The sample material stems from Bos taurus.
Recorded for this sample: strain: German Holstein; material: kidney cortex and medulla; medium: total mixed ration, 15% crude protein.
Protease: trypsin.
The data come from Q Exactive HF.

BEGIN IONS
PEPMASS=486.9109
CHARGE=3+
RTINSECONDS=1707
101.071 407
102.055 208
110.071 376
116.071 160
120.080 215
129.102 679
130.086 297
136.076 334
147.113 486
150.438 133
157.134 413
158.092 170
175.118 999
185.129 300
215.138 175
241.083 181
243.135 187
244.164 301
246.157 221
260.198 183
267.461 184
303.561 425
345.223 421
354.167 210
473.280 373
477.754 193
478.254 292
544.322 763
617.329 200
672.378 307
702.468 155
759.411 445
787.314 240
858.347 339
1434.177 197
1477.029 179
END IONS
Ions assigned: 175.118 = y1 +R, 246.157 = y2 +A, 345.223 = y3 +V, 473.280 = y4 +Q, 544.322 = y5 +A, 672.378 = y6 +Q, 759.411 = y7 +S, 158.092 = y1-NH3, 241.083 = b2-H2O, 354.167 = b3-H2O, 102.055 = a1, 101.071 = Imm-Q
Suggested sequence: EELEQASQAQVAR
Confidence: 0.99
Mods: none; Formula: C59H99N19O24; Intensity explained: 41%; Cleavages seen: 7 of 12; From protein: Nuclear mitotic apparatus protein 1 (NUMA1, A0ABI0P0E9); Species: Bos taurus